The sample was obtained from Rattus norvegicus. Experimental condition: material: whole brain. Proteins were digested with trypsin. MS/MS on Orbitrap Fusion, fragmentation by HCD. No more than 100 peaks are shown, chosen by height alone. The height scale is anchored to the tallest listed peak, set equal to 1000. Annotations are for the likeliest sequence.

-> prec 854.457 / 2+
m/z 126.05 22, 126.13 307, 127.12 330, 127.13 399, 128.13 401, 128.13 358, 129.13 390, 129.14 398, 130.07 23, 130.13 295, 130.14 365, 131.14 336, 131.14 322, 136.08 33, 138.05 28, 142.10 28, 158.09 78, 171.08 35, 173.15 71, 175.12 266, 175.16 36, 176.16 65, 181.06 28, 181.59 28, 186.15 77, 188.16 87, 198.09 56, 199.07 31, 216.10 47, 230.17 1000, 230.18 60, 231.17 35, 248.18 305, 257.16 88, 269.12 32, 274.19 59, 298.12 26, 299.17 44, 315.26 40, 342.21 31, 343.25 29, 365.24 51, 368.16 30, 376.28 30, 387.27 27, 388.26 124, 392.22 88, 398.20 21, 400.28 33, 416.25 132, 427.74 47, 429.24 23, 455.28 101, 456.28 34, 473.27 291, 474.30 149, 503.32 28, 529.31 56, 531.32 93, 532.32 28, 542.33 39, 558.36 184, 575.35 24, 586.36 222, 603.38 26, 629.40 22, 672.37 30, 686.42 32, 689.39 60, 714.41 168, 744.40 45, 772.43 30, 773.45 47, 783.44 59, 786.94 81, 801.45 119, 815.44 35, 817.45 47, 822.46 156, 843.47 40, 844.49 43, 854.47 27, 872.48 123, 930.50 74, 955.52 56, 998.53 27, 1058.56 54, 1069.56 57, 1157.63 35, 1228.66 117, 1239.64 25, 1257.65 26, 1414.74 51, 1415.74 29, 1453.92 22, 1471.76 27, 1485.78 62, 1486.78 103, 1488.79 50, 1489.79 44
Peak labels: 126.13 [tag reporter], 127.12 [tag reporter], 127.13 [tag reporter], 128.13 [tag reporter], 128.13 [tag reporter], 129.13 [tag reporter], 129.14 [tag reporter], 130.13 [tag reporter], 130.14 [tag reporter], 131.14 [tag reporter], 131.14 [tag reporter], 158.09 [y1-NH3], 175.12 [y1], 230.17 [tag ion], 231.17 [tag ion iso1], 257.16 [y2-NH3], 274.19 [y2], 299.17 [int(GIQ)], 387.27 [y3], 388.26 [a1], 416.25 [b1], 473.27 [b2], 474.30 [y4], 558.36 [a3], 575.35 [y5], 586.36 [b3], 672.37 [y6-NH3], 686.42 [a4], 689.39 [y6], 714.41 [b4], 772.43 [y7-CH4SO], 773.45 [a5], 783.44 [b5-H2O], 801.45 [b5], 822.46 [p-CH4SO²⁺], 843.47 [y8-CH4SO], 844.49 [a6], 872.48 [b6], 930.50 [y9-CH4SO], 955.52 [b7-CH4SO], 1058.56 [y10-CH4SO], 1069.56 [b8-CH4SO], 1228.66 [y12-CH4SO], 1257.65 [b10-CH4SO]
Interpretation: (+229.16)-WGIQSAM(+15.99)NTSIVR
Confidence in the match: 99%
Lower-ranked matches: none found
Formula: C71[13C]4H123N20[15N]O22S | Calculated mass: 1706.8977 Da | Share of listed intensity explained: 75% | Bonds covered: 12 of 12 | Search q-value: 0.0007 | Species: Rattus norvegicus | Observed mass: 1706.899 Da | Residues whose order the peaks leave open: none